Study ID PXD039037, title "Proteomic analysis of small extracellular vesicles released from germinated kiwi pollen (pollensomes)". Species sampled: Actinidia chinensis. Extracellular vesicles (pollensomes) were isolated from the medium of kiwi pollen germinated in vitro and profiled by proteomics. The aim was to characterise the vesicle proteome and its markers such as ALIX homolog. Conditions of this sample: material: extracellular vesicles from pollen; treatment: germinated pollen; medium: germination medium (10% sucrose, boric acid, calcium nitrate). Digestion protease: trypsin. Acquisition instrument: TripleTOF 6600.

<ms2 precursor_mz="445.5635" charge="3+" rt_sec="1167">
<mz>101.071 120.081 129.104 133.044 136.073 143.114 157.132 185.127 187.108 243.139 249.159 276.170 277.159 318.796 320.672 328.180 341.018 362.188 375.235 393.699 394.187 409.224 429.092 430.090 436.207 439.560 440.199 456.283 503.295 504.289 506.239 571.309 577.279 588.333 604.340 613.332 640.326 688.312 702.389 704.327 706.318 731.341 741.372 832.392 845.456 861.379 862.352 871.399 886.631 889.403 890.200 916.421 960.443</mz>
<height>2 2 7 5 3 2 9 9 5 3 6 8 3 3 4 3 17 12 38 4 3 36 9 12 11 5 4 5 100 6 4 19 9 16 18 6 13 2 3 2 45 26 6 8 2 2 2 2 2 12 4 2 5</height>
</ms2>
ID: KIDVDC(cam)TGAVTR (confidence 0.99)
Elemental formula: C54H95N17O20S
Error: +2.0 ppm
Share of listed intensity explained: 49%
Backbone bonds with an ion: 7 of 11
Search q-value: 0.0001
Taxon: Actinidia chinensis
Observed mass: 1333.669 Da
Ion assignments: 133.044 -> C(cam) immonium, 276.170 -> y2, 375.235 -> y3, 436.207 -> b8-H2O++, 439.560 -> prec-H2O+++, 440.199 -> y8++, 456.283 -> b4, 503.295 -> y5, 571.309 -> b5, 604.340 -> y6, 731.341 -> b6, 832.392 -> b7, 861.379 -> y8-H2O, 871.399 -> b8-H2O, 889.403 -> b8, 960.443 -> b9